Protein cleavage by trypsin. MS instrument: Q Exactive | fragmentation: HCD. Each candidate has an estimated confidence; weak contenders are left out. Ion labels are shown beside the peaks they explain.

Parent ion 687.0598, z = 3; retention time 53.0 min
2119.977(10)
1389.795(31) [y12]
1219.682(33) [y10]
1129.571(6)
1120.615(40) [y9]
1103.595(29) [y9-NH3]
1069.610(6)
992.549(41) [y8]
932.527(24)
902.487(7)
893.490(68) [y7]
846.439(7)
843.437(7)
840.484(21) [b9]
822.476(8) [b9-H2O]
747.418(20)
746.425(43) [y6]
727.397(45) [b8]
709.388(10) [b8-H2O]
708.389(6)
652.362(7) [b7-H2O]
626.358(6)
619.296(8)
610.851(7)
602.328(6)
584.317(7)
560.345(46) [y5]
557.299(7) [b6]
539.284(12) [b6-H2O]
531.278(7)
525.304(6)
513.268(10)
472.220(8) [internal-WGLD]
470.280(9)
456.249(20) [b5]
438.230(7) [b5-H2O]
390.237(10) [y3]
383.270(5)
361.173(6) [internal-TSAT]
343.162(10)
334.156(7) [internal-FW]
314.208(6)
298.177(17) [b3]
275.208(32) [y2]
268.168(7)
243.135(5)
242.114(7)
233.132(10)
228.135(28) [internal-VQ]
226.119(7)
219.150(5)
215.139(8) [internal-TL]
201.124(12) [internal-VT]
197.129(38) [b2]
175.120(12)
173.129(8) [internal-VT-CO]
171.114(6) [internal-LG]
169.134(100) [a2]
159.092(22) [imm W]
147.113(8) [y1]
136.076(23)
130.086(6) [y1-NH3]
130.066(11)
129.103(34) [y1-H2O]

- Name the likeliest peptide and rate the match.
  - PVTSATLGIVQVFWGLDKK | 99%

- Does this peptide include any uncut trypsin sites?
  1 found, after K18.

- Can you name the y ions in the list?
  y1, y2, y3, y5, y6, y7, y8, y9, y10 and y12.

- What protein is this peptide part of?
  V-type proton ATPase catalytic subunit A (ATP6V1A, P38606), residues 420 to 438.